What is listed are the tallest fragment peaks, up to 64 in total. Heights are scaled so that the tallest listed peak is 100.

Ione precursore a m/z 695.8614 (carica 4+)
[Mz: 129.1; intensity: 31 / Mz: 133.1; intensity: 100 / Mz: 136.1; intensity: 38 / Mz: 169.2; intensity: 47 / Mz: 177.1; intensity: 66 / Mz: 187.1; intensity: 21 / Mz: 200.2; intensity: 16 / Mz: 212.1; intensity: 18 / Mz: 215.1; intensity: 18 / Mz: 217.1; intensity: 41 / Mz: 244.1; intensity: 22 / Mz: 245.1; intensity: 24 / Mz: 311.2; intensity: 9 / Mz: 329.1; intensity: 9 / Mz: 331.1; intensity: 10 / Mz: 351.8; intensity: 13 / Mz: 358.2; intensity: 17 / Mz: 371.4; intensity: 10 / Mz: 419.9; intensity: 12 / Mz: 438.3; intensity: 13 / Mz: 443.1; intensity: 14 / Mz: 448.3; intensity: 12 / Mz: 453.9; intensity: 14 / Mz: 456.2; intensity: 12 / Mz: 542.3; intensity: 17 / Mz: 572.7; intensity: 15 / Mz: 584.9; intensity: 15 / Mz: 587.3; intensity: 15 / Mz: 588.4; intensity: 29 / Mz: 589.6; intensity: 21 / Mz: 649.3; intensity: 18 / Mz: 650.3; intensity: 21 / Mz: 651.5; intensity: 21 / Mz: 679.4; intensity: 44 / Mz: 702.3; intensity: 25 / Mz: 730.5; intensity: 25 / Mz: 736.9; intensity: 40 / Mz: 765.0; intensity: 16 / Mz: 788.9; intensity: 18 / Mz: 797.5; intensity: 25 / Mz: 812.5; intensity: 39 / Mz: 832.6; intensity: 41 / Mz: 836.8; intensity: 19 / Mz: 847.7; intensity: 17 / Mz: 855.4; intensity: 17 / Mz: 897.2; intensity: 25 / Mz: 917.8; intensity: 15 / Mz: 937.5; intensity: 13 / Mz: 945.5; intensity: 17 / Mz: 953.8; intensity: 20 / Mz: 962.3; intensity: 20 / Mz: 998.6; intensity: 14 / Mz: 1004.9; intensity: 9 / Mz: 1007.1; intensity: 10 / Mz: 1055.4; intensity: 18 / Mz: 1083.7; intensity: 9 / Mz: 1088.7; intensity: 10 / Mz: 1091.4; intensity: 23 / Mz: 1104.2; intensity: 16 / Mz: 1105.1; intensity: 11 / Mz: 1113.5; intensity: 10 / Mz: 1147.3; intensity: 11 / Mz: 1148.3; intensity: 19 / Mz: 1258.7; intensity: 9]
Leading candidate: LMIESPGFIEYIVDRTVDPNKESK
Confidence: 90%
PTMs: none
Elemental formula: C124H198N30O40S
Monoisotopic mass: 2779.4102 Da
Precursor error: +2.2 ppm
Share of listed intensity explained: 23%
Bonds covered: 8 of 23
Precursor neutral mass: 2779.416 Da
Residues the ladder does not order: L1-M2, E4-S5, P6-F8, Y11-D18, N20-K24
Fragment matches: [(129.1, "y1-H2O"), (136.1, "immonium Y"), (217.1, "a2"), (245.1, "b2"), (351.8, "y6++"), (358.2, "b3"), (587.3, "y5-H2O or y10++"), (702.3, "y6"), (832.6, "y14++"), (897.2, "y15++"), (953.8, "y16++"), (1088.7, "b19++"), (1104.2, "y19++")]

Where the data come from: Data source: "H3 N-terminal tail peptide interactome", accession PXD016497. This one is from Xenopus laevis. The enzyme used for digestion was trypsin. Fragmentation: HCD; instrument: Orbitrap Fusion. Fragments were measured at unit resolution, so match them within 0.5 m/z.